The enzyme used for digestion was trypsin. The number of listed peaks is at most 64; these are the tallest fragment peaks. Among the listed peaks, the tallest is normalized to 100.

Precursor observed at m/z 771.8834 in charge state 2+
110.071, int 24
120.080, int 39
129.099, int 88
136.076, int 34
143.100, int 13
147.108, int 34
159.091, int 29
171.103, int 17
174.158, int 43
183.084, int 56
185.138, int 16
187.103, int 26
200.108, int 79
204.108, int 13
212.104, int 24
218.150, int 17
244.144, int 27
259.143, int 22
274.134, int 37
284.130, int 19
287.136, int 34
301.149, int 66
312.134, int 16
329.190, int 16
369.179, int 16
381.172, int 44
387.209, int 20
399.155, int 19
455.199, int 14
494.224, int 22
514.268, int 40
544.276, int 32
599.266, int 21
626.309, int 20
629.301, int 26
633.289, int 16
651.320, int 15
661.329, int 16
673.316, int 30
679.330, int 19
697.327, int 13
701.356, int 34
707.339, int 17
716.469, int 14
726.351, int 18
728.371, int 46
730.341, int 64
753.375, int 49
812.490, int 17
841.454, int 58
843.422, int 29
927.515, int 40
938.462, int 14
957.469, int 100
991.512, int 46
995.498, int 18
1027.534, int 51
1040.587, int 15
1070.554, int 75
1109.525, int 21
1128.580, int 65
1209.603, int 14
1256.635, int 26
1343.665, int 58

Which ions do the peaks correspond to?
136.076 is immonium Y, 159.091 is immonium W, 218.150 is y(2), 259.143 is a(3), 287.136 is b(3), 455.199 is b(4)-H2O, 544.276 is y(4), 673.316 is y(5), 730.341 is y(6), 843.422 is y(7), 957.469 is y(8), 1070.554 is y(9), 1256.635 is y(10), 1343.665 is y(11)

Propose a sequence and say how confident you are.
* AQSWINLGEYYAK (confidence 99%)
Another precursor seems to contribute: EDAVTWLVDGQPGR/2 at m/z 771.88, with 629.301 is y(6), 728.371 is y(7), 841.454 is y(8), 1027.534 is y(9), 1128.580 is y(10)